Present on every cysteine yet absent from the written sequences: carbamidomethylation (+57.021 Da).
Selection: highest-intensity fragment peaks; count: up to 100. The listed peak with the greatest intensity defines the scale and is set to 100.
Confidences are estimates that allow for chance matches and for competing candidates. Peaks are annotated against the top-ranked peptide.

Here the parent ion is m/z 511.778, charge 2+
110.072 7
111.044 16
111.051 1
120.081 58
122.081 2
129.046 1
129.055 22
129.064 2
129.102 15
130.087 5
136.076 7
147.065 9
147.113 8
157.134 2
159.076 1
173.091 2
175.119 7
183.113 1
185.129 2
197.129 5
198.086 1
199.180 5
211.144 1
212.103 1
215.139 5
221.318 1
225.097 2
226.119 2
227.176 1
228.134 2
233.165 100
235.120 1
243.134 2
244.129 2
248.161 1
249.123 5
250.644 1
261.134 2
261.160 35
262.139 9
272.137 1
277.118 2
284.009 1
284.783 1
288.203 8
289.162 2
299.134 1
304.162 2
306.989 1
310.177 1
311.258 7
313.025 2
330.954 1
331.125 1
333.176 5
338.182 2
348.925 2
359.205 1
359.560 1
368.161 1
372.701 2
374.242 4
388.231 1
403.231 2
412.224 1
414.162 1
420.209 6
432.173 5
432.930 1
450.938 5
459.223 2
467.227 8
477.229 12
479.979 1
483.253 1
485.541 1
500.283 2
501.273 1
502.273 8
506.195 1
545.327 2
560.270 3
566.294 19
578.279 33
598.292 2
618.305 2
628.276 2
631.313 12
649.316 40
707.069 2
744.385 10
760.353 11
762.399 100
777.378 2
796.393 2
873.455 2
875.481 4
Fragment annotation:
* 120.081 = imm F
* 129.102 = y1-H2O
* 130.087 = y1-NH3
* 147.113 = y1
* 157.134 = int LA-CO
* 159.076 = int TG
* 173.091 = int AT
* 185.129 = int LA
* 199.180 = int IL-CO
* 227.176 = int IL
* 233.165 = a2
* 244.129 = y2-H2O
* 261.160 = b2
* 262.139 = y2
* 331.125 = int GSAD
* 333.176 = y3
* 372.701 = y8-H2O^2
* 374.242 = b3
* 420.209 = y4
* 459.223 = y5-H2O
* 477.229 = y5
* 560.270 = y6-H2O
* 578.279 = y6
* 631.313 = y7-H2O
* 649.316 = y7
* 744.385 = y8-H2O
* 762.399 = y8
* 875.481 = y9
Peptide: FILATGSADK (confidence 0.99)
PTMs: none
Chemical formula: C46H75N11O15
Theoretical neutral mass: 1021.5444 Da

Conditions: The sample was prepared from Homo sapiens. The fragments were produced by HCD.